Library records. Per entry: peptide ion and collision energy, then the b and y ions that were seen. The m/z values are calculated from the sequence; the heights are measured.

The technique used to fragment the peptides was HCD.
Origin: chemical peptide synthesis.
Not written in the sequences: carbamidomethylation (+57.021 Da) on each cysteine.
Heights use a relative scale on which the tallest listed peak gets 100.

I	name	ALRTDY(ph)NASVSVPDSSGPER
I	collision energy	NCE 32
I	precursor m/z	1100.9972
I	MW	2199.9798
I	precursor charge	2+
[175.119]=18[y1]  [341.230]=13[b3]  [401.214]=6[y3]
[442.277]=3[b4]  [458.236]=11[y4]  [545.268]=6[y5]
[557.304]=35[b5]  [632.300]=100[y6]  [747.327]=4[y7]
[844.380]=100[y8]  [914.377]=6[b7]  [943.448]=15[y9]
[985.414]=6[b8]  [1008.937]=19[y18^2]  [1030.480]=53[y10]
[1065.479]=6[y19^2]  [1072.446]=4[b9]  [1129.548]=11[y11]
[1171.514]=10[b10]  [1216.580]=11[y12]  [1258.546]=5[b11]
[1287.618]=5[y13]  [1357.615]=24[b12]  [1569.694]=27[b14]
[1644.690]=6[y15]
//

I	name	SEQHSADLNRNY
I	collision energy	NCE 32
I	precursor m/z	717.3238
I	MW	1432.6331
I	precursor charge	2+
[217.082]=12[b2]  [296.124]=2[y2]  [345.140]=8[b3]
[452.225]=5[y3]  [482.199]=20[b4]  [545.257]=40[y9^2]
[566.268]=11[y4]  [569.231]=14[b5]  [569.765]=6[b10^2]
[609.286]=10[y10^2]  [626.787]=10[b11^2]  [640.269]=5[b6]
[673.808]=4[y11^2]  [679.352]=37[y5]  [755.295]=12[b7]
[794.379]=24[y6]  [865.416]=42[y7]  [868.380]=4[b8]
[952.448]=100[y8]  [982.422]=1[b9]  [1089.507]=38[y9]
[1217.566]=5[y10]
//

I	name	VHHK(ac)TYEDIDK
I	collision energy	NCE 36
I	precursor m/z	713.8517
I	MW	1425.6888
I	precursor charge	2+
[147.113]=57[y1]  [237.135]=100[b2]  [262.140]=87[y2]
[374.194]=48[b3]  [375.224]=14[y3]  [526.743]=14[b8^2]
[595.788]=45[y9^2]  [664.318]=18[y10^2]  [883.404]=16[y7]
[1052.480]=16[b8]  [1053.510]=35[y8]  [1190.569]=44[y9]
//

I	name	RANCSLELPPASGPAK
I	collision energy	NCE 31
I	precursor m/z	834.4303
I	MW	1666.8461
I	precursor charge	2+
[147.113]=17[y1]  [218.150]=3[y2]  [315.203]=26[y3]
[372.224]=30[y4]  [459.256]=31[y5]  [521.261]=2[b9^2]
[589.251]=3[b5]  [627.346]=16[y7]  [702.335]=7[b6]
[724.399]=91[y8]  [761.378]=3[b15^2]  [831.378]=53[b7]
[837.483]=11[y9]  [944.462]=100[b8]  [1041.515]=12[b9]
[1209.604]=19[b11]  [1296.636]=13[b12]  [1353.658]=21[b13]
[1521.748]=3[b15]
//